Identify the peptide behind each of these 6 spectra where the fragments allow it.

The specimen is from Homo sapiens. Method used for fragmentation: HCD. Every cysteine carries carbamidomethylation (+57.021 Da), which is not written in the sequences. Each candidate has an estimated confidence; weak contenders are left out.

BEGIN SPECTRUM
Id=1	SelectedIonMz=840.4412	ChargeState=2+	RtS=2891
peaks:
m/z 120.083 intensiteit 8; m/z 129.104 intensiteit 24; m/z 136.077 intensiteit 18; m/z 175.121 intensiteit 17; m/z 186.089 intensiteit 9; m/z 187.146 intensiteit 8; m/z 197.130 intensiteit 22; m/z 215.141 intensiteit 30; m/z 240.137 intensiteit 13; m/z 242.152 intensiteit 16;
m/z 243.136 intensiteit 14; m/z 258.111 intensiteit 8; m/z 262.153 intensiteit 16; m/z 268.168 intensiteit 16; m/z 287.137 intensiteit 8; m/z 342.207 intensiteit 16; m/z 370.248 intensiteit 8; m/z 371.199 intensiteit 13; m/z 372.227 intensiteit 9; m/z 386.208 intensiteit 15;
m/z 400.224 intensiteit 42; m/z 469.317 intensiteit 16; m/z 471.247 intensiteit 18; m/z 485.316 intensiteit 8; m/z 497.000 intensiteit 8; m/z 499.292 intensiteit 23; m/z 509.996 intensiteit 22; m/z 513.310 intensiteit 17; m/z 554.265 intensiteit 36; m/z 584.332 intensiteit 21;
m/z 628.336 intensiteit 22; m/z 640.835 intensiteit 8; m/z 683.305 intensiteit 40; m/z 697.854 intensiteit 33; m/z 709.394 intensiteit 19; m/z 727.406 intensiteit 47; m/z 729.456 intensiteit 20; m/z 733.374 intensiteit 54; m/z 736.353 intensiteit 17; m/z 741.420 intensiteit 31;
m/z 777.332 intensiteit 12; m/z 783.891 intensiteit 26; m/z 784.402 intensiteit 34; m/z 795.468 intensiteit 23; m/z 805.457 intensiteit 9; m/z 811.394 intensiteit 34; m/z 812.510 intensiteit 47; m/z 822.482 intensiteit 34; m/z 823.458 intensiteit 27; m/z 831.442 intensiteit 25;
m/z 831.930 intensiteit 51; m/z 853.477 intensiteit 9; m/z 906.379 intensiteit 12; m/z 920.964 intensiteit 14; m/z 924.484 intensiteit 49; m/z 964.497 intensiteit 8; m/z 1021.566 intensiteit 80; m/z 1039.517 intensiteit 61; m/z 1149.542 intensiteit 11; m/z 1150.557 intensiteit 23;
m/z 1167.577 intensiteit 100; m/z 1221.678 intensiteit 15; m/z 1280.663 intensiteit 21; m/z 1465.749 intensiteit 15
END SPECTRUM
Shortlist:
  LTANIQDLKEEYSR [very strong, 99%]
Formula: C72H118N20O26
Ion assignments: 136.077 [immonium Y] | 175.121 [y1] | 186.089 [internal AN] | 187.146 [a2] | 197.130 [b2-H2O] | 215.141 [b2] | 242.152 [internal IQ] | 262.153 [y2] | 268.168 [b3-H2O] | 287.137 [internal TAN] | 372.227 [a4] | 400.224 [b4] | 485.316 [a5] | 499.292 [b9²⁺] | 513.310 [b5] | 554.265 [y4] | 628.336 [b11²⁺] | 640.835 [y10²⁺] | 683.305 [y5] | 697.854 [y11²⁺] | 733.374 [y12²⁺] | 783.891 [y13²⁺] | 811.394 [y6] | 831.442 [p-H2O²⁺] | 831.930 [p-NH3²⁺] | 924.484 [y7] | 1039.517 [y8] | 1150.557 [y9-NH3] | 1167.577 [y9] | 1280.663 [y10] | 1465.749 [y12]

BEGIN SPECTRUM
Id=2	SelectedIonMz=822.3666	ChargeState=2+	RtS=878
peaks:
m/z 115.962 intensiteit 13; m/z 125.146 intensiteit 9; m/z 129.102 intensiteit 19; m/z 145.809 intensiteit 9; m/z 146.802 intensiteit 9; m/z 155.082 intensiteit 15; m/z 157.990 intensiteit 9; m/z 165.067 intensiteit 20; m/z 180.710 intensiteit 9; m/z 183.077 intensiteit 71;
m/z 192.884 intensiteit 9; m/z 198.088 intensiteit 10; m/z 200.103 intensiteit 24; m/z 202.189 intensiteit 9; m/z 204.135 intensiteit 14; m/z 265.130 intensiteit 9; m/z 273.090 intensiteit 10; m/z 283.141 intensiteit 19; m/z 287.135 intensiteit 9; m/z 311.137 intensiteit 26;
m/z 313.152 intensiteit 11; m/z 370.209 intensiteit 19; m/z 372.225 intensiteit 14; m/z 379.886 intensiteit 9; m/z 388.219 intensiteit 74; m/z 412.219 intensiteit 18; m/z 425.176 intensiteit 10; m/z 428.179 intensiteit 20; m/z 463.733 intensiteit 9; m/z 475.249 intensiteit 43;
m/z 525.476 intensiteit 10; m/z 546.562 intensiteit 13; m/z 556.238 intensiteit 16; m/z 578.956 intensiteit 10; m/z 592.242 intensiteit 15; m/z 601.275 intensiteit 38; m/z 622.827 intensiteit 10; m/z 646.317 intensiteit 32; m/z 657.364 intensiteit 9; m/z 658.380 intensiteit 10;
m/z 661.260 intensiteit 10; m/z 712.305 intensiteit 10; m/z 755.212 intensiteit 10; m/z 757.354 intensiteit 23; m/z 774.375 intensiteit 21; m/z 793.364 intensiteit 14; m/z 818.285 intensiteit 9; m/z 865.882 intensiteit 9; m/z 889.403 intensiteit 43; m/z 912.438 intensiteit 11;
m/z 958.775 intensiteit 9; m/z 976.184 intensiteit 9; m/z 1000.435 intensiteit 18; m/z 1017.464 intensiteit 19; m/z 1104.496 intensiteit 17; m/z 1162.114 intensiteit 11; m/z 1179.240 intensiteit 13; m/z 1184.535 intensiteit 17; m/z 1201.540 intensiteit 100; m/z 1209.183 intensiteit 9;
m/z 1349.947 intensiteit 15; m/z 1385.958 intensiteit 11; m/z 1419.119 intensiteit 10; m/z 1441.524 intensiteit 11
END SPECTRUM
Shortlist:
  [+42.0106]-GTQNPSQDQGNSPSGK [very strong, 99%]
Formula: C64H102N22O29
Ion assignments: 129.102 [y1-H2O] | 183.077 [b2-H2O] | 204.135 [y2] | 311.137 [b3-H2O] | 313.152 [internal PSQ] | 370.209 [y4-H2O] | 388.219 [y4] | 425.176 [b4-H2O] | 428.179 [internal PSQD] | 475.249 [y5] | 556.238 [internal PSQDQ] | 601.275 [y12²⁺] | 646.317 [y7] | 757.354 [y8-NH3] | 774.375 [y8] | 889.403 [y9] | 1000.435 [y10-NH3] | 1017.464 [y10] | 1104.496 [y11] | 1184.535 [y12-NH3] | 1201.540 [y12]

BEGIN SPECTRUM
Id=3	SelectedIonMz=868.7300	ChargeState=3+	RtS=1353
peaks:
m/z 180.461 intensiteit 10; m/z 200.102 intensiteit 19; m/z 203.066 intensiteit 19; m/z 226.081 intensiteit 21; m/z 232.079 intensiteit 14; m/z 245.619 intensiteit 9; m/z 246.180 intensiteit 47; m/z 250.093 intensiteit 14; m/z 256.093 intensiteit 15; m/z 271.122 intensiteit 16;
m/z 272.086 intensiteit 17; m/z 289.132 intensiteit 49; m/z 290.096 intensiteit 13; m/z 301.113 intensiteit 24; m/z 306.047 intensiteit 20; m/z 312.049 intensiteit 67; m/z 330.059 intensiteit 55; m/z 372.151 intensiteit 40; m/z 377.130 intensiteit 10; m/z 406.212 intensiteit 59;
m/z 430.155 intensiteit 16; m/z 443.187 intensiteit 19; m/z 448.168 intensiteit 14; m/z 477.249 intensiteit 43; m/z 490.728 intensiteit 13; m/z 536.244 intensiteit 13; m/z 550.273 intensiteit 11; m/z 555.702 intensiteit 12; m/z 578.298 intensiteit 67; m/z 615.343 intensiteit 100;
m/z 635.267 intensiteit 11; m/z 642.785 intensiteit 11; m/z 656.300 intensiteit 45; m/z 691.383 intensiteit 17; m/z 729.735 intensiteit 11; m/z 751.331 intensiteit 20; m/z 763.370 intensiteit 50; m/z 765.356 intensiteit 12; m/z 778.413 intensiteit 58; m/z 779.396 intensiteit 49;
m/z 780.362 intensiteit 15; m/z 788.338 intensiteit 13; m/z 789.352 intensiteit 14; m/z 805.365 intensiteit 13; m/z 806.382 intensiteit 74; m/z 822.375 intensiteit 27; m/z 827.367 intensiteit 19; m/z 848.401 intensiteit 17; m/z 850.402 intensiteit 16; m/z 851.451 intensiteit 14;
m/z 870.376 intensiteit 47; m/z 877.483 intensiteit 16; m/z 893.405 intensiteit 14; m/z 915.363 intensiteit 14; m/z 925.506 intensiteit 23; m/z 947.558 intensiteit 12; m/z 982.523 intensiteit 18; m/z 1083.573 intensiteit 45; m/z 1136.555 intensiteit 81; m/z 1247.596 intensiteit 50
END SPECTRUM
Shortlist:
  [+43.0058]-KGGSYSQAASSDSAQGSDVSLTACKV [very strong, 99%]
Formula: C104H170N32O44S
Ion assignments: 246.180 [y2] | 272.086 [internal SSD-H2O] | 290.096 [internal SSD] | 377.130 [internal SSDS] | 406.212 [y3] | 477.249 [y4] | 490.728 [b10²⁺] | 536.244 [b5] | 578.298 [y5] | 635.267 [b13²⁺] | 691.383 [y6] | 751.331 [b7] | 778.413 [y7] | 822.375 [b8] | 877.483 [y8] | 893.405 [b9] | 1136.555 [y11] | 1247.596 [y12-NH3]

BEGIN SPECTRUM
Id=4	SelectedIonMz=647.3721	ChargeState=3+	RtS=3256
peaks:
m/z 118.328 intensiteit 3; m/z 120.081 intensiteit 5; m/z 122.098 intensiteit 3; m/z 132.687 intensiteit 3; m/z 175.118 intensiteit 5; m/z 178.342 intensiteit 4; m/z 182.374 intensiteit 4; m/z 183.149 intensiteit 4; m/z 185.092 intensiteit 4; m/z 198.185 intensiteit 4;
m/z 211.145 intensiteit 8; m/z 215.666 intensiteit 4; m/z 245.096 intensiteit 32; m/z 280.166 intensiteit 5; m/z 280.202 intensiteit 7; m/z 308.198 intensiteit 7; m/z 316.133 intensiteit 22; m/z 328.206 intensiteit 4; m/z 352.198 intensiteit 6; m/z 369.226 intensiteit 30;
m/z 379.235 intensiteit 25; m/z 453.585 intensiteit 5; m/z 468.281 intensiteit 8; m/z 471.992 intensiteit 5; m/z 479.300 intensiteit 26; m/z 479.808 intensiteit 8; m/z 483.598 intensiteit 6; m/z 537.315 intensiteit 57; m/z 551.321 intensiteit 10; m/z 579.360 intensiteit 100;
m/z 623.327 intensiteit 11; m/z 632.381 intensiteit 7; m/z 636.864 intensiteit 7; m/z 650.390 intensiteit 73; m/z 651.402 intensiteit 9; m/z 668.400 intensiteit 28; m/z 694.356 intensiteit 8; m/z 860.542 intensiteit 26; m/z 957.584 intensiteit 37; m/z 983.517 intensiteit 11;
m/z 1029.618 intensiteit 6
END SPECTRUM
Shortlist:
  PSLGLTVPM[+15.9949]APPLAPLPPR [very strong, 99%]
Formula: C90H150N22O23S
Ion assignments: 175.118 [y1] | 183.149 [internal PL-CO] | 185.092 [b2] | 211.145 [internal PL] | 245.096 [internal PM[+15.9949]] | 280.166 [b3-H2O] | 308.198 [internal PPL] | 316.133 [internal PM[+15.9949]A] | 352.198 [y3-NH3] | 369.226 [y3] | 379.235 [internal APPL] | 468.281 [b5] | 479.300 [y9²⁺] | 551.321 [b6-H2O] | 579.360 [y5] | 623.327 [internal PM[+15.9949]APPL] | 636.864 [y12²⁺] | 650.390 [y6] | 668.400 [b7] | 860.542 [y8] | 957.584 [y9] | 983.517 [b10]

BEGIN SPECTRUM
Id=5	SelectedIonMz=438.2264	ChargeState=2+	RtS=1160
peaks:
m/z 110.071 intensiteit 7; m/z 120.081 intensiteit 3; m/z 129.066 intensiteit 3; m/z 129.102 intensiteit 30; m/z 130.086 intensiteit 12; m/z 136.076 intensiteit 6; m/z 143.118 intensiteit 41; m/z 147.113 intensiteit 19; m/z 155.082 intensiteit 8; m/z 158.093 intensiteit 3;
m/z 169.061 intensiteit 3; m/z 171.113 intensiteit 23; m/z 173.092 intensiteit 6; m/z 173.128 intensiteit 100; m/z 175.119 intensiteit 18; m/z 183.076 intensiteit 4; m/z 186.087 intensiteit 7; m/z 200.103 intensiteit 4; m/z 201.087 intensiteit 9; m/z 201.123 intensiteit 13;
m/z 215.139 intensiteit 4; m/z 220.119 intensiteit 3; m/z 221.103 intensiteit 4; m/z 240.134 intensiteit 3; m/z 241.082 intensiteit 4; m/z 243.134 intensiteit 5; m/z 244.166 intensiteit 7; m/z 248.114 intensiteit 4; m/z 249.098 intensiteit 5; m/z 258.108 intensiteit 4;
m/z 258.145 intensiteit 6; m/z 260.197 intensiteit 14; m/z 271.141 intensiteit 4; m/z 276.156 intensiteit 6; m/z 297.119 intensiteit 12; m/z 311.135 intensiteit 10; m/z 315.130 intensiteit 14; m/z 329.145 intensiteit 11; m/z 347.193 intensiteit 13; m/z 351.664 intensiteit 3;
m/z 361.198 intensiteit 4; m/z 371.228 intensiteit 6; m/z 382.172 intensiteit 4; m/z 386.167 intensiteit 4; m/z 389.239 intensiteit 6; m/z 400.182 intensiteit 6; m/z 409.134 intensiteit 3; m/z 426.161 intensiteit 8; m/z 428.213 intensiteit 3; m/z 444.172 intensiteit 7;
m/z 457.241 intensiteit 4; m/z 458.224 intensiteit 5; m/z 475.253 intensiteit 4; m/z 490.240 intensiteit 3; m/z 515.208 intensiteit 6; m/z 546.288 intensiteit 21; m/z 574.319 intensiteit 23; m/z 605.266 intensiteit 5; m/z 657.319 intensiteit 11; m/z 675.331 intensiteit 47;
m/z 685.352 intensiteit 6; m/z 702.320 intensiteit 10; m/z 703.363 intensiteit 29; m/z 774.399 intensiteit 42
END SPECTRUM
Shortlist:
  SLEAQAEK [moderate, 70%]
  TAEVQAQ[+0.9840]K [very weak, 20%]
Ion assignments, taking the likeliest candidate: 129.102 [y1-H2O] | 130.086 [y1-NH3] | 147.113 [y1] | 173.128 [a2] | 201.123 [b2] | 258.145 [y2-H2O] | 271.141 [internal AQA] | 276.156 [y2] | 311.135 [internal EAQ-H2O] | 329.145 [internal EAQ] | 347.193 [y3] | 400.182 [internal EAQA] | 457.241 [y4-H2O] | 458.224 [y4-NH3] | 475.253 [y4] | 546.288 [y5] | 657.319 [y6-H2O] | 675.331 [y6]

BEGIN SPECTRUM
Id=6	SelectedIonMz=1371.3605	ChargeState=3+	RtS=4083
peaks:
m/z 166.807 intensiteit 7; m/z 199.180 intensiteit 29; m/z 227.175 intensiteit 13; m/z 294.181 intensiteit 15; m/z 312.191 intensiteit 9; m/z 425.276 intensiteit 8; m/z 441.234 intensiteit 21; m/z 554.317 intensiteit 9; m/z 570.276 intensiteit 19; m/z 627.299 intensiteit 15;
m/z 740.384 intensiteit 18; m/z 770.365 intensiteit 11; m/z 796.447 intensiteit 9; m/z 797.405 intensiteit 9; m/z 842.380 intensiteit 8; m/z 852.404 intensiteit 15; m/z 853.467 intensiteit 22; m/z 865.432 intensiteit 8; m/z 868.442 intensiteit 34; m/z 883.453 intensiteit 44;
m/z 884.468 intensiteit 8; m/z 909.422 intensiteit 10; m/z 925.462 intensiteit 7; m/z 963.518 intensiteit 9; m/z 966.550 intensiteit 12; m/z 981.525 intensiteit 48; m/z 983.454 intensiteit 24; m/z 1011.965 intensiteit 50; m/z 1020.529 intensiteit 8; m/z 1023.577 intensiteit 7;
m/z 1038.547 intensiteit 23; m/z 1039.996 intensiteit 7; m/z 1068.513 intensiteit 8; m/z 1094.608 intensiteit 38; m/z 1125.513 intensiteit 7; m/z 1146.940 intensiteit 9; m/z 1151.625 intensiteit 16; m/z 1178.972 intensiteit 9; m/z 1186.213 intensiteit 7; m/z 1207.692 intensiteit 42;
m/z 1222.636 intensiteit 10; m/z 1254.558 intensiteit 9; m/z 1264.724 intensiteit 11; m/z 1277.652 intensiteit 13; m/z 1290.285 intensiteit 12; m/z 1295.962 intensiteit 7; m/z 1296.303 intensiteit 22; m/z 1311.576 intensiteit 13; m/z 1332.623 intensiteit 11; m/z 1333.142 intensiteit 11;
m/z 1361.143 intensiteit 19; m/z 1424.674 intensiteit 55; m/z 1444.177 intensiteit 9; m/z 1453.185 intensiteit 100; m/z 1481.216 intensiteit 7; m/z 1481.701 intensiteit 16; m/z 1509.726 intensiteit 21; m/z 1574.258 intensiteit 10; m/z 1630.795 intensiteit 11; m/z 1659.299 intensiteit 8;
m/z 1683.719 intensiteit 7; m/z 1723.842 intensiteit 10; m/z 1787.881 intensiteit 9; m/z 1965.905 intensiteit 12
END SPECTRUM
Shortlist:
  IIPTLEEGLQLPSPTATSQLPLESDAVECLNYQHYKG [strong, 90%]
Formula: C182H287N45O61S
Ion assignments: 199.180 [a2] | 227.175 [b2] | 294.181 [internal IPT-H2O] | 312.191 [internal IPT] | 425.276 [b4] | 441.234 [internal PTLE] | 570.276 [internal PTLEE] | 627.299 [internal PTLEEG] | 796.447 [b7] | 842.380 [y14²⁺] | 853.467 [b8] | 909.422 [y7] | 966.550 [b9] | 1011.965 [y17²⁺] | 1068.513 [y18²⁺] | 1094.608 [b10] | 1207.692 [b11] | 1295.962 [y35³⁺] | 1296.303 [y35³⁺ M+1] | 1311.576 [y10] | 1361.143 [y24²⁺] | 1444.177 [y26-H2O²⁺] | 1453.185 [y26²⁺] | 1509.726 [y27²⁺]